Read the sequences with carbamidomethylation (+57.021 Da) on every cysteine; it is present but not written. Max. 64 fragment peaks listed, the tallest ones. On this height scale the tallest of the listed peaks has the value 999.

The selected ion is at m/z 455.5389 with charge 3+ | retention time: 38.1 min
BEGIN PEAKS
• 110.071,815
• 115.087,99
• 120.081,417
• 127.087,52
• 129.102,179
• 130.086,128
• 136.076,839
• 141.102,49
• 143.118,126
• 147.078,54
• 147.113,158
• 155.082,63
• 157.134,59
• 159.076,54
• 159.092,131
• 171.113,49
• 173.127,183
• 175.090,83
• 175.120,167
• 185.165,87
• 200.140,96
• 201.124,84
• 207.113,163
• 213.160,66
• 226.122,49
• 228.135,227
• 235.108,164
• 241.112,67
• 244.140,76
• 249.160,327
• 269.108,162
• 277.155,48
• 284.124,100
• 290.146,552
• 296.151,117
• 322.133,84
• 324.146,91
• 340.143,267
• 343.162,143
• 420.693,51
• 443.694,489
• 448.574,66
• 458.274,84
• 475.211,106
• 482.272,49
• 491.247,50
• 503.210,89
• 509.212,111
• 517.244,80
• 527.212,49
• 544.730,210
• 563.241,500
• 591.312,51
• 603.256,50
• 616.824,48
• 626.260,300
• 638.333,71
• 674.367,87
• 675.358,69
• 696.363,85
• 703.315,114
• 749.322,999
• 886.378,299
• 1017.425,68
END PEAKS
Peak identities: 110.07 imm. H; 136.08 imm. Y; 159.08 int. GT; 159.09 imm. W; 175.12 y1; 207.11 int. YA-CO; 235.11 int. YA; 241.11 int. MH-CO; 249.16 a2; 269.11 int. MH; 277.16 b2; 290.15 y2; 296.15 int. HW-CO; 324.15 int. HW; 340.14 int. AMH; 443.69 y7^2; 503.21 int. YAMH; 509.21 y8^2; 544.73 y9^2; 563.24 y5; 626.26 y10^2; 749.32 y6; 886.38 y7; 1017.43 y8
Top hit: IYAMHWGTDS(+27.99)R
Conf.: 90%
Other candidates: none found
Calculated monoisotopic mass: 1363.5979 Da | Mass error: -2.2 ppm | Share of listed intensity explained: 65% | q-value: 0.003 | Observed mass: 1363.595 Da | Residues the ladder does not order: G7-D9

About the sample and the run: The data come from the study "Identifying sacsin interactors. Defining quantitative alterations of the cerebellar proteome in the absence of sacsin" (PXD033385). Organisms in this study: Homo sapiens and Mus musculus. Sample details: strain: C57BL/6; material: cerebellum; genotype: wild type; extract: whole tissue lysate (8 M urea); method: Orbitrap Exploris 480. Proteins were cut into peptides with trypsin. Fragment ions were generated by HCD.